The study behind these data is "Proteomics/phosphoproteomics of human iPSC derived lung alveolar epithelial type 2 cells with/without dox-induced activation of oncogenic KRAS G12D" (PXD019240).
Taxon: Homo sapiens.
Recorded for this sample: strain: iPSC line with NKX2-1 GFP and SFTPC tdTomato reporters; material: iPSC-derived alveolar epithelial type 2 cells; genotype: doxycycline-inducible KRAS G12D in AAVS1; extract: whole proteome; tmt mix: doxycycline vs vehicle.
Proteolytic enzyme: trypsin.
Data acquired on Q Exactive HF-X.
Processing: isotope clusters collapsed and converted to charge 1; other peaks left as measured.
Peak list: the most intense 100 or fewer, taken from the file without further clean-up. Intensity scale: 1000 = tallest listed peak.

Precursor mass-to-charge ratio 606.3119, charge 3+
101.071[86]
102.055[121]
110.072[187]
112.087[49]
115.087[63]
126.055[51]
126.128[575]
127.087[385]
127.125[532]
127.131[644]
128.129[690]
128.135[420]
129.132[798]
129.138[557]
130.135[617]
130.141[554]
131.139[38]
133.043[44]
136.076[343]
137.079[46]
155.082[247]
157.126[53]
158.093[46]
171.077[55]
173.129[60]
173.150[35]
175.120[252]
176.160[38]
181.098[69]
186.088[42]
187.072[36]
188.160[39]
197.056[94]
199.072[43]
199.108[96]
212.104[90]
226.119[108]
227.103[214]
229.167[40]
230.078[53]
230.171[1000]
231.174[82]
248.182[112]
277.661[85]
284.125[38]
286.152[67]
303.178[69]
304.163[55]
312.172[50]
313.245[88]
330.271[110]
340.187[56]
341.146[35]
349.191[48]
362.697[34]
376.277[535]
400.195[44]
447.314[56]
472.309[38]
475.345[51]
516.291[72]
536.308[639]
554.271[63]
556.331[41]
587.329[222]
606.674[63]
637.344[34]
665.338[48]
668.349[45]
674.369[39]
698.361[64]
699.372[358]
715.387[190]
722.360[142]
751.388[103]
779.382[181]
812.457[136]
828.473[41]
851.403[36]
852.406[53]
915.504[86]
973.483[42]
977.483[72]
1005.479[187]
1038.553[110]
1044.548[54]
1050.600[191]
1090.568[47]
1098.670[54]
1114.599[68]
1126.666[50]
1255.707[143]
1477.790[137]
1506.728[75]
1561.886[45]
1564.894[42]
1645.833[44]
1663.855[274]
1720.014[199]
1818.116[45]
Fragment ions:
- 376.277: y1 +K[TMT6plex]
- 536.308: y2 +C[Carbamidomethyl]
- 699.372: y3 +Y
- 812.457: y4 +L
- 1038.553: y6 +PE
- 155.082: b2 +GP
- 212.104: b3 +G
- 341.146: b4 +E
- 554.271: b6 +GR
- 779.382: b8 +PQ
- 1005.479: b10 +PE
- 1645.833: y12-NH3
- 751.388: a8
- 977.483: a10
- 284.125: int PGE
- 340.187: int PEL
- 400.195: int GEGR
- 101.071: immonium Q
- 102.055: immonium E
- 112.087: immonium R-NH3
- 133.043: immonium C(cam)
- 136.076: immonium Y
- 230.171: intact tag
- 126.128: reporter
- 127.125: reporter
- 127.131: reporter
- 128.129: reporter
- 128.135: reporter
- 129.132: reporter
- 129.138: reporter
- 130.135: reporter
- 130.141: reporter
- 131.139: reporter
- 137.079: immonium Y iso1
- 231.174: intact tag iso1
Peptide matches: {"GPGEGRPQPELYC[Carbamidomethyl]K[TMT6plex]": "near certain, 99%"}
Calculated mass: 1815.9141 Da | Mass error: -0.1 ppm | Backbone bonds with an ion: 9 of 13 | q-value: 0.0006 | Neutral mass: 1815.914 Da